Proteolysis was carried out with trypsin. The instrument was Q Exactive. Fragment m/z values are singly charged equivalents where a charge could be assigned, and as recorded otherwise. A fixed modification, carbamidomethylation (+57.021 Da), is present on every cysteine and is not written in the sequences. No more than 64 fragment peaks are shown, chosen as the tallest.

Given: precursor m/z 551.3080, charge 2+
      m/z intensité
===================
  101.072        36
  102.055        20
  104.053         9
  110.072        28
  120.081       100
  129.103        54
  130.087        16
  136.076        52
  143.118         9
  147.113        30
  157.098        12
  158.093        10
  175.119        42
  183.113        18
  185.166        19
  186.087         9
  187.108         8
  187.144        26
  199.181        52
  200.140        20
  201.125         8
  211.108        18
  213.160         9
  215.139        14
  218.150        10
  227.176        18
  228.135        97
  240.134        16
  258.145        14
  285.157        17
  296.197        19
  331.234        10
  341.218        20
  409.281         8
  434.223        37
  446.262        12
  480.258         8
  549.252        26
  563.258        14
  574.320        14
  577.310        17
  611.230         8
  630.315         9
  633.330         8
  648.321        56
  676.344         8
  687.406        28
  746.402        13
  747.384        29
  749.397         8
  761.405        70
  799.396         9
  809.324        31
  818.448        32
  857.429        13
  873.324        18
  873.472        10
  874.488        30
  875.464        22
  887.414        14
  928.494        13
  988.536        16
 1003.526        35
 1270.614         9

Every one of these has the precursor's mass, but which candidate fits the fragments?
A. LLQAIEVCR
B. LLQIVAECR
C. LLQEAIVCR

Answer: A
For the b and y ions, the match counts are 7 for A, 4 for B and 5 for C.

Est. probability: 99%
Ion assignments:
175.119 y1+
434.223 y3+
563.258 y4+
676.344 y5+
747.384 y6+
988.536 y8+
227.176 b2+
158.093 y1-NH3+
857.429 y7-H2O+
199.181 a2+
101.072 imm. Q
102.055 imm. E